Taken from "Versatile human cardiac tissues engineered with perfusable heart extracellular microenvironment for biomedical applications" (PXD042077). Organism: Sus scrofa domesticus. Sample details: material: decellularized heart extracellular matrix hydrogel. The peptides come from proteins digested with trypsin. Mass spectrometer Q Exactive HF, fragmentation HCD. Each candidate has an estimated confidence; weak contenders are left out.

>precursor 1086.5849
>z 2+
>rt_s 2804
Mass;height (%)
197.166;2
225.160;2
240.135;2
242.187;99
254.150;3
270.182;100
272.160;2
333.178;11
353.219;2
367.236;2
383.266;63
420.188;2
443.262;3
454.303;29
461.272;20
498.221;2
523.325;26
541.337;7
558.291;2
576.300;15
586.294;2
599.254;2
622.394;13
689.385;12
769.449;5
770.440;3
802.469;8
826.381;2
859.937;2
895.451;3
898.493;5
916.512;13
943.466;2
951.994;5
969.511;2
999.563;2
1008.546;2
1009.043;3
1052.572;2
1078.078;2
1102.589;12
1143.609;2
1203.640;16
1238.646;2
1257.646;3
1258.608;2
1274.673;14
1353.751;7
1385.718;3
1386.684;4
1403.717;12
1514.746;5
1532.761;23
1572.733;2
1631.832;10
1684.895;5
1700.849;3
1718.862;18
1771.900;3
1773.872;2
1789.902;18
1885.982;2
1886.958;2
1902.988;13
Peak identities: b2 = 270.182, a2 = 242.187, b3 = 383.266, b4 = 454.303, b5-H2O = 523.325, y13 = 1532.761, y4 = 461.272, y15 = 1718.862, y16 = 1789.902, y10 = 1203.640, y5 = 576.300, y11 = 1274.673, y8 = 916.512, y17 = 1902.988, b6-H2O = 622.394, y9 = 1102.589, y6 = 689.385, y12 = 1403.717, y3 = 333.178, y14 = 1631.832, y7 = 802.469, b5 = 541.337, b8 = 898.493, b7 = 769.449, y17++ = 951.994, y13-H2O = 1514.746, y12-NH3 = 1386.684, y16++ = 895.451, y4-H2O = 443.262, y12-H2O = 1385.718, y16-H2O = 1771.900, LAS-H2O internal = 254.150, y11-NH3 = 1257.646, y15-H2O = 1700.849, y18++ isotope = 1009.043, precursor-NH3++ = 1078.078, y5-H2O = 558.291, y15++ = 859.937, LAS internal = 272.160, y18++ = 1008.546, b10-H2O = 1052.572, b11-H2O = 1238.646
Best hit: [Carbamidomethyl]-VLLASVEEATWNLLDKGEK
Estimated probability: 85%
Alternative assignments: none of these 15%
PTMs: carbamidomethylation on the N-terminus; Molecular formula: C97H158N24O32; Explained intensity: 92%; Cleavages seen: 16 of 18; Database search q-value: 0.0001; Residues the ladder does not order: G17-K19